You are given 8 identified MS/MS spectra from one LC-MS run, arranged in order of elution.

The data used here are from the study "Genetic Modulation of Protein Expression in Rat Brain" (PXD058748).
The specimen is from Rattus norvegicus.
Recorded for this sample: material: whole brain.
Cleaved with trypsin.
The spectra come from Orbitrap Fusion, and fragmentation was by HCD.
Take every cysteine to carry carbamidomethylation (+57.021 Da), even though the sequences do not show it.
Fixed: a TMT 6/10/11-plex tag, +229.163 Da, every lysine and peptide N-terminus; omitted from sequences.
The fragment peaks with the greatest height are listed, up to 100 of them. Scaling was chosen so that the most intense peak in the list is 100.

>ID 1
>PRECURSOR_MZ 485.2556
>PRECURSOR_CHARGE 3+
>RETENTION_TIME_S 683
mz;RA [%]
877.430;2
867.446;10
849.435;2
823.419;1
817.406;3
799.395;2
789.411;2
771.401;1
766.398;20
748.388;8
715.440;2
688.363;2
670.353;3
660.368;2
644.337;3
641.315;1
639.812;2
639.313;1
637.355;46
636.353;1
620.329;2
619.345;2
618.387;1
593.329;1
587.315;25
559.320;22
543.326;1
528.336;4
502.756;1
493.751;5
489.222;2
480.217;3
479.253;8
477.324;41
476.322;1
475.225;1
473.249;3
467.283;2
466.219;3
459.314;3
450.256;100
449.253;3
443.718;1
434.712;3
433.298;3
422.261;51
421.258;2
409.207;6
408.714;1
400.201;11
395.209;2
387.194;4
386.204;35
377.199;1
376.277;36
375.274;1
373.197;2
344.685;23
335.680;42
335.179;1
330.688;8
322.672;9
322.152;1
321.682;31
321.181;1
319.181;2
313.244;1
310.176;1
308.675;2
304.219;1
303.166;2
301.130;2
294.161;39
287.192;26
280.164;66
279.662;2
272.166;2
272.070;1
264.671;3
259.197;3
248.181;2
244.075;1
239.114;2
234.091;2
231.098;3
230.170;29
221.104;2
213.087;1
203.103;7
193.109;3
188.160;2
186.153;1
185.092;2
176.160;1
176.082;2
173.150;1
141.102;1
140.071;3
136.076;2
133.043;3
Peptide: GYHTECTK
ID confidence: high
Also possible: none in contention
Explained intensity: 71% | Cleavages seen: 7 of 7 | Protein: Rap guanine nucleotide exchange factor 2 (Rapgef2, A0ABK0LJJ5)
Fragment matches: 133.043 = immonium C(cam); 136.076 = immonium Y; 203.103 = int(TE-CO); 213.087 = int(TE-H2O); 221.104 = int(HT-H2O); 230.170 = whole tag; 231.098 = int(TE); 239.114 = int(HT); 259.197 = a1; 287.192 = b1; 294.161 = b3²⁺; 301.130 = int(YH); 310.176 = y3-H2O²⁺; 319.181 = y3²⁺; 335.680 = b4-H2O²⁺; 344.685 = b4²⁺; 376.277 = y1; 400.201 = b5-H2O²⁺; 409.207 = b5²⁺; 422.261 = a2; 450.256 = b2; 459.314 = y2-H2O; 477.324 = y2; 479.253 = prec-H2O³⁺; 480.217 = b6-H2O²⁺; 489.222 = b6²⁺; 493.751 = y6-H2O²⁺; 502.756 = y6²⁺; 559.320 = a3; 587.315 = b3; 619.345 = y3-H2O; 620.329 = y3-NH3; 637.355 = y3; 660.368 = a4; 670.353 = b4-H2O; 688.363 = b4; 748.388 = y4-H2O; 766.398 = y4; 789.411 = a5; 799.395 = b5-H2O; 817.406 = b5; 849.435 = y5-H2O; 867.446 = y5

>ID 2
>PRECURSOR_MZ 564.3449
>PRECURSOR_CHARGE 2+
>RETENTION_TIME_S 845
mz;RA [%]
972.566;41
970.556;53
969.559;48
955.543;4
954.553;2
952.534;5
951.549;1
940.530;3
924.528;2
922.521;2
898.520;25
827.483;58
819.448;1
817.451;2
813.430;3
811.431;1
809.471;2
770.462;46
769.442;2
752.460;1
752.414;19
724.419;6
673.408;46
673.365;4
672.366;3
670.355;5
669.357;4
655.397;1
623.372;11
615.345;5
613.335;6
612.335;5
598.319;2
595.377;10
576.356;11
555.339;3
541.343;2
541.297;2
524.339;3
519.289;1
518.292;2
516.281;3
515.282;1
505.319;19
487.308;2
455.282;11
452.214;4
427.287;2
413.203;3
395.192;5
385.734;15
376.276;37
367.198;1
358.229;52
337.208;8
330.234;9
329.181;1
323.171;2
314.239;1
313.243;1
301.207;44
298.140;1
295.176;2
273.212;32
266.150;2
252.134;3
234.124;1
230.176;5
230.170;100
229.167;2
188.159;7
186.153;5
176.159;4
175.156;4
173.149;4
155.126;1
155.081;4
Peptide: AGPPAEK
ID confidence: high
Also possible: none in contention
Explained intensity: 66% | Cleavages seen: 6 of 6
Fragment matches: 155.081 = int(GP); 230.170 = whole tag; 252.134 = int(GPP); 266.150 = int(PPA); 273.212 = a1; 298.140 = int(PAE); 301.207 = b1; 323.171 = int(GPPA); 330.234 = a2; 337.208 = y4²⁺; 358.229 = b2; 376.276 = y1; 385.734 = y5²⁺; 395.192 = int(PPAE); 427.287 = a3; 455.282 = b3; 487.308 = y2-H2O; 505.319 = y2; 555.339 = prec-H2O²⁺; 576.356 = y3; 595.377 = a5; 623.372 = b5; 655.397 = y4-H2O; 673.408 = y4; 724.419 = a6; 752.414 = b6; 770.462 = y5; 809.471 = y6-H2O; 827.483 = y6

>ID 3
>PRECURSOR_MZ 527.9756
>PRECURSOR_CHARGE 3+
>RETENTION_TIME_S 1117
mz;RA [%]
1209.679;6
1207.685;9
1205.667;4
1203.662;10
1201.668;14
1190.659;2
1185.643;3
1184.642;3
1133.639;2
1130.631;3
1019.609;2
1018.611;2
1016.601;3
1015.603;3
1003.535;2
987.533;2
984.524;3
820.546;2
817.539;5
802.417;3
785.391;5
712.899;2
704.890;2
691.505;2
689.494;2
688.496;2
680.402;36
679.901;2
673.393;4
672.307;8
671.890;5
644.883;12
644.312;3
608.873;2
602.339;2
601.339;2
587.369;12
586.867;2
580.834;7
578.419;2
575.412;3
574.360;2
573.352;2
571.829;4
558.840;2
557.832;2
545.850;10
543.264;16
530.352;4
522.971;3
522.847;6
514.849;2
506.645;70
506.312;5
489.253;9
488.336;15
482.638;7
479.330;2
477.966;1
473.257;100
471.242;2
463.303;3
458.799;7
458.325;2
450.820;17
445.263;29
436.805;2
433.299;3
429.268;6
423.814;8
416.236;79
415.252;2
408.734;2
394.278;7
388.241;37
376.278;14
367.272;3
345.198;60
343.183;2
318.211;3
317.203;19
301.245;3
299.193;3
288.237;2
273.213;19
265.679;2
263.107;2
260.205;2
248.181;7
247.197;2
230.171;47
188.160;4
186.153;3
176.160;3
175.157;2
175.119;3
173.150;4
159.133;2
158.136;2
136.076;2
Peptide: DM(ox)DELKK
ID confidence: fairly high
Also possible: none in contention
Explained intensity: 31% | Cleavages seen: 6 of 6 | Protein: Sodium/potassium-transporting ATPase subunit alpha-1 (Atp1a1, P06685)
Fragment matches: 230.171 = whole tag; 317.203 = a1; 345.198 = b1; 367.272 = y2²⁺; 376.278 = y1; 423.814 = y3²⁺; 479.330 = y4-H2O²⁺; 488.336 = y4²⁺; 506.645 = prec-CH4SO³⁺; 543.264 = b3-CH4SO; 545.850 = y5²⁺; 672.307 = b4-CH4SO; 785.391 = b5-CH4SO

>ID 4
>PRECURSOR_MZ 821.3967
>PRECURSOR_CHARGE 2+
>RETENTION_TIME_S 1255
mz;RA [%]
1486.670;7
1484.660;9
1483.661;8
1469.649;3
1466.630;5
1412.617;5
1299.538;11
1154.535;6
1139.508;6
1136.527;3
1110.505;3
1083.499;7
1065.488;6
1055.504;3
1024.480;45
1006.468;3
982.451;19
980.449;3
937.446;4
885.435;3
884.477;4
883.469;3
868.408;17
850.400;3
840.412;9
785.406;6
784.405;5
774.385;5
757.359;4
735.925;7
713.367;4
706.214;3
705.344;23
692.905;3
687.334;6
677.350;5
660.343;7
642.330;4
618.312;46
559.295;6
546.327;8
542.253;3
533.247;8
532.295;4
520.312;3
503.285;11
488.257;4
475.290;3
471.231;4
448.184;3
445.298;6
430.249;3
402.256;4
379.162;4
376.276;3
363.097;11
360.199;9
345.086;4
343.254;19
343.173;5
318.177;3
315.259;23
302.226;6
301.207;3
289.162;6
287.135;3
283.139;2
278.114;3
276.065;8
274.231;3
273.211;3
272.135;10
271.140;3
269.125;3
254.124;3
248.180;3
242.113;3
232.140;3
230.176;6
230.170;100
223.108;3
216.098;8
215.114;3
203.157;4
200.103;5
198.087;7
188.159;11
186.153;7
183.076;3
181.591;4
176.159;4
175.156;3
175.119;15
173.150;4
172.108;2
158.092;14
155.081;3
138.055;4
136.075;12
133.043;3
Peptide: LCDSYNTAQAGGR
ID confidence: high
Also possible: none in contention
Explained intensity: 72% | Cleavages seen: 12 of 12 | Protein: RING finger and CHY zinc finger domain-containing protein 1 (Rchy1, A6KKB6)
Fragment matches: 133.043 = immonium C(cam); 136.075 = immonium Y; 158.092 = y1-NH3; 172.108 = int(AQ-CO); 175.119 = y1; 198.087 = int(NT-H2O); 200.103 = int(AQ); 215.114 = y2-NH3; 216.098 = int(NT); 230.170 = whole tag; 232.140 = y2; 269.125 = int(NTA-H2O); 271.140 = int(AQA); 272.135 = y3-NH3; 276.065 = int(CD); 278.114 = int(YN); 287.135 = int(NTA); 289.162 = y3; 315.259 = a1; 343.173 = y4-NH3; 343.254 = b1; 345.086 = int(CDS-H2O); 360.199 = y4; 363.097 = int(CDS); 379.162 = int(YNT); 471.231 = y5-NH3; 475.290 = a2; 488.257 = y5; 503.285 = b2; 559.295 = y6; 618.312 = b3; 642.330 = y7-H2O; 660.343 = y7; 677.350 = a4; 687.334 = b4-H2O; 705.344 = b4; 757.359 = y8-NH3; 774.385 = y8; 840.412 = a5; 850.400 = b5-H2O; 868.408 = b5; 937.446 = y9; 982.451 = b6; 1006.468 = y10-H2O; 1024.480 = y10; 1055.504 = a7; 1065.488 = b7-H2O; 1083.499 = b7; 1136.527 = b8-H2O; 1139.508 = y11; 1154.535 = b8; 1299.538 = y12

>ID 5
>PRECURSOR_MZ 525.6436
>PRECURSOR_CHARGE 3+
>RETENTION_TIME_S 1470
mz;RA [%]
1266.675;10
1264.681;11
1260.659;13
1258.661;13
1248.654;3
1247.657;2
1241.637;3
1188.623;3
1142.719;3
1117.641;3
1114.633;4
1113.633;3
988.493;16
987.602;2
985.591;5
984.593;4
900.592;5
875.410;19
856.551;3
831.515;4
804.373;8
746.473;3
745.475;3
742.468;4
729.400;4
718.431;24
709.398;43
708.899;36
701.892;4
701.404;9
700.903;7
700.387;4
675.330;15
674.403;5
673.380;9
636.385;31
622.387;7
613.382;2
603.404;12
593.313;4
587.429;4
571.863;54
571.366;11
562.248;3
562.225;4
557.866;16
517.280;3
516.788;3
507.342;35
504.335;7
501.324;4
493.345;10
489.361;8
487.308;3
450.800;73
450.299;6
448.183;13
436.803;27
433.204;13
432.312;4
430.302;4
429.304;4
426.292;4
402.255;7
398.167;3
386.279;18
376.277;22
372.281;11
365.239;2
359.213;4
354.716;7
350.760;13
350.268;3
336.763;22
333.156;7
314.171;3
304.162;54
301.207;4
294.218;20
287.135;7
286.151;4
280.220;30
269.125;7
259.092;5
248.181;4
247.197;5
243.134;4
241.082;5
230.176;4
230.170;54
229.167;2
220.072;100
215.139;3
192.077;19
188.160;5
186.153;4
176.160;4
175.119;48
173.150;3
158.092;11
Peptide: KIAELEEER
ID confidence: high
Also possible: none in contention
Explained intensity: 44% | Cleavages seen: 8 of 8 | Protein: Microtubule-associated protein 1B (Map1b, P15205)
Fragment matches: 158.092 = y1-NH3; 175.119 = y1; 230.170 = whole tag; 286.151 = y2-H2O; 287.135 = y2-NH3; 294.218 = b1²⁺; 304.162 = y2; 314.171 = int(IAE); 350.760 = b2²⁺; 386.279 = b3²⁺; 433.204 = y3; 450.800 = b4²⁺; 507.342 = b5²⁺; 562.248 = y4; 571.863 = b6²⁺; 587.429 = b1; 636.385 = b7²⁺; 675.330 = y5; 700.903 = b8²⁺; 701.404 = b8²⁺ isotope; 804.373 = y6; 875.410 = y7; 900.592 = b4; 988.493 = y8; 1142.719 = b6

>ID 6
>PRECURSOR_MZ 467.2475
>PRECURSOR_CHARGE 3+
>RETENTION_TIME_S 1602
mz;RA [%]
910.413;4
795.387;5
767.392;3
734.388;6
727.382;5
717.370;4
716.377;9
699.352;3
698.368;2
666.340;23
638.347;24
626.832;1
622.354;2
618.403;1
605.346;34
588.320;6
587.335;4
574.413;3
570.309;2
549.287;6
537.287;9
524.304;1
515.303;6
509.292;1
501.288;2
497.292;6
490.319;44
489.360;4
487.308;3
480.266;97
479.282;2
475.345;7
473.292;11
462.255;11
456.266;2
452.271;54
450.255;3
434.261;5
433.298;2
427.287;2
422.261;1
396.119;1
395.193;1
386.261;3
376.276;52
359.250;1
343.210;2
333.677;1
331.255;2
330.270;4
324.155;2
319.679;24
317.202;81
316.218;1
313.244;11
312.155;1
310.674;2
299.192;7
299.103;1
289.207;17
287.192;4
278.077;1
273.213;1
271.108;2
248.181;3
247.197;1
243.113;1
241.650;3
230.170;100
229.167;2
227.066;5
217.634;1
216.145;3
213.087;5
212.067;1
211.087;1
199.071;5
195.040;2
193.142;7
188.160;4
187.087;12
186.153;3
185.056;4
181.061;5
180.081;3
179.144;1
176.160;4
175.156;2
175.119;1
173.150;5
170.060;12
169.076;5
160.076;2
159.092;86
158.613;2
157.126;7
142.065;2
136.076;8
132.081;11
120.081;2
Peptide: SYWEDNK
ID confidence: high
Also possible: none in contention
Explained intensity: 70% | Cleavages seen: 6 of 6 | Protein: Carboxypeptidase E (Cpe, P15087)
Fragment matches: 136.076 = immonium Y; 159.092 = immonium W; 230.170 = whole tag; 289.207 = a1; 317.202 = b1; 359.250 = y1-NH3; 376.276 = y1; 452.271 = a2; 462.255 = b2-H2O; 473.292 = y2-NH3; 480.266 = b2; 490.319 = y2; 587.335 = y3-H2O; 588.320 = y3-NH3; 605.346 = y3; 638.347 = a3; 666.340 = b3; 716.377 = y4-H2O; 734.388 = y4; 767.392 = a4; 795.387 = b4; 910.413 = b5

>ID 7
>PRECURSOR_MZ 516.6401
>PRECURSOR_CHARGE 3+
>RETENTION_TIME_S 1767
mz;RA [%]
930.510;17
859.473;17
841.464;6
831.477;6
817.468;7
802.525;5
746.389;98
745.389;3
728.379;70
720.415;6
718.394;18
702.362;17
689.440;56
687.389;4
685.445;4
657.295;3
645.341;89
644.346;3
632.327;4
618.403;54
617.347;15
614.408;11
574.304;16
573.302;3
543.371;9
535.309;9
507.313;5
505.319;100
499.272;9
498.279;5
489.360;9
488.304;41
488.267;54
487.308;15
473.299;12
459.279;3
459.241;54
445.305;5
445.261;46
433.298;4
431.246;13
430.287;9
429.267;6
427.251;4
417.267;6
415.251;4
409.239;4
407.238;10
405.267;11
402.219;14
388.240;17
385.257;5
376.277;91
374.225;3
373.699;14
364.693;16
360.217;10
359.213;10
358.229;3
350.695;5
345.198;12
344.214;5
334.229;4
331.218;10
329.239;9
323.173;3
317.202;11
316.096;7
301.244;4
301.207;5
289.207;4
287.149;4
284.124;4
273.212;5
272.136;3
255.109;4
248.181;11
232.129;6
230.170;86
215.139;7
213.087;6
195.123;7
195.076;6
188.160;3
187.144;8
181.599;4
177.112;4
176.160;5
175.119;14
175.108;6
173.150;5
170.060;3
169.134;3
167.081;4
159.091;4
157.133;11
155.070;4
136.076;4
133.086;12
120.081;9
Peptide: SQAETIALEK
ID confidence: high
Also possible: none in contention
Explained intensity: 59% | Cleavages seen: 8 of 9
Fragment matches: 187.144 = int(TI-CO); 215.139 = int(TI); 230.170 = whole tag; 289.207 = a1; 317.202 = b1; 376.277 = y1; 417.267 = a2; 427.251 = b2-H2O; 445.261 = b2; 487.308 = y2-H2O; 488.304 = a3; 499.272 = b3-NH3; 505.319 = y2; 617.347 = a4; 618.403 = y3; 645.341 = b4; 689.440 = y4; 718.394 = a5; 728.379 = b5-H2O; 746.389 = b5; 802.525 = y5; 831.477 = a6; 841.464 = b6-H2O; 859.473 = b6; 930.510 = b7

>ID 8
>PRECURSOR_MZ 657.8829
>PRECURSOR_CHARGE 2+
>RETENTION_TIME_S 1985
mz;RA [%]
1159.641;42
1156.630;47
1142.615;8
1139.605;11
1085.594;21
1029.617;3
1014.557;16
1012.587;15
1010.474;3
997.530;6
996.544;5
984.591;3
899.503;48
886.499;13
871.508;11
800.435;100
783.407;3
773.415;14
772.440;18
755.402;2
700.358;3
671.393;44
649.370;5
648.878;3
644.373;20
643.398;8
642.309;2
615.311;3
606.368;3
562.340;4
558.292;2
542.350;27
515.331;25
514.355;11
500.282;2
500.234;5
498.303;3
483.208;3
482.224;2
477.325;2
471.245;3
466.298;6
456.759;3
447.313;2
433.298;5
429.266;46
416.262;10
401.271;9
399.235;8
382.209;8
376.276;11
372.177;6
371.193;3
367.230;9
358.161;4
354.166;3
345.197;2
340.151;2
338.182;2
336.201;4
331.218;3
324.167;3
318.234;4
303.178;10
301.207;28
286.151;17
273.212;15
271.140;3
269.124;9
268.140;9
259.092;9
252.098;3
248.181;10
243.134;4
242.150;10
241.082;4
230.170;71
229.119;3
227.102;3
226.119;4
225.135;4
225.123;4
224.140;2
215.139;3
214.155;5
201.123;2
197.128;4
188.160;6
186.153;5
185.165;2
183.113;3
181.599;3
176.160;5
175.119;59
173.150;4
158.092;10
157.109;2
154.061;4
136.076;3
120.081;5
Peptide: AQIEEVLQR
ID confidence: high
Also possible: none in contention
Explained intensity: 70% | Cleavages seen: 8 of 8 | Protein: Utrophin (Utrn, G3V7L1)
Fragment matches: 157.109 = y1-H2O; 158.092 = y1-NH3; 175.119 = y1; 201.123 = int(EV-CO); 214.155 = int(QI-CO); 215.139 = int(IE-CO); 225.123 = int(IE-H2O); 229.119 = int(EV); 230.170 = whole tag; 241.082 = int(EE-H2O); 242.150 = int(QI); 243.134 = int(IE); 259.092 = int(EE); 273.212 = a1; 286.151 = y2-NH3; 301.207 = b1; 303.178 = y2; 340.151 = int(EEV-H2O); 354.166 = int(IEE-H2O); 358.161 = int(EEV); 371.193 = int(QIE); 372.177 = int(IEE); 399.235 = y3-NH3; 401.271 = a2; 416.262 = y3; 429.266 = b2; 471.245 = int(IEEV); 498.303 = y4-NH3; 500.234 = int(QIEE); 514.355 = a3; 515.331 = y4; 542.350 = b3; 643.398 = a4; 644.373 = y5; 648.878 = prec-H2O²⁺; 649.370 = prec-NH3²⁺; 671.393 = b4; 755.402 = y6-H2O; 772.440 = a5; 773.415 = y6; 783.407 = b5-NH3; 800.435 = b5; 871.508 = a6; 886.499 = y7; 899.503 = b6; 984.591 = a7; 996.544 = y8-H2O; 997.530 = y8-NH3; 1012.587 = b7; 1014.557 = y8